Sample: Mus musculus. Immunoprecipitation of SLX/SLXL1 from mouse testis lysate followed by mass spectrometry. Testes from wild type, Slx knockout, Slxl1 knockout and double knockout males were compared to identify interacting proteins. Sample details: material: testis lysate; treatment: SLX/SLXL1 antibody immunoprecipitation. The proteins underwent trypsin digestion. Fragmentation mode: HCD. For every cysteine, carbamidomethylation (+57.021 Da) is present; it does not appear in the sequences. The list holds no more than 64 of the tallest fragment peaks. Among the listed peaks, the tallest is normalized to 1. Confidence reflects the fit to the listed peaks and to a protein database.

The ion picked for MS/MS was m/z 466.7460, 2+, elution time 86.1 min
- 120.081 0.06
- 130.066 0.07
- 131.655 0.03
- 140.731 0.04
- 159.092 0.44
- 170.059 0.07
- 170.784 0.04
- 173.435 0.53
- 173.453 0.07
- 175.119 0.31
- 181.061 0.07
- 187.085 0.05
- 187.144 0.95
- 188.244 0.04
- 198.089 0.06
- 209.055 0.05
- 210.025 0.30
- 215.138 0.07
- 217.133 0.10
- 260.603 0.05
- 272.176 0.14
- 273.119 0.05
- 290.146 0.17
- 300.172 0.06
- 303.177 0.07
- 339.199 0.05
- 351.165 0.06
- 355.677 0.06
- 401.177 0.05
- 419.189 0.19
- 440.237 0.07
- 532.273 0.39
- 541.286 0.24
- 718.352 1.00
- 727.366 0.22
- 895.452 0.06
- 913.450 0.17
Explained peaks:
159.092: W immonium
175.119: y1
187.144: a2
215.138: b2
272.176: internal LW-CO
273.119: y2-NH3
290.146: y2
300.172: internal LW
351.165: y5-NH3++
401.177: y3-H2O
419.189: y3
532.273: y4
718.352: y5
Ranked matches: {"TLWIEDR": "very high"}
PTMs: none | Elemental formula: C42H65N11O13 | Calculated mass: 931.4763 Da | Mass error: +1.2 ppm | Intensity explained: 60% | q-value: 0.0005 | Source protein: Dynein axonemal heavy chain 8 (Dnah8, Q91XQ0) | Residues the ladder does not order: T1-L2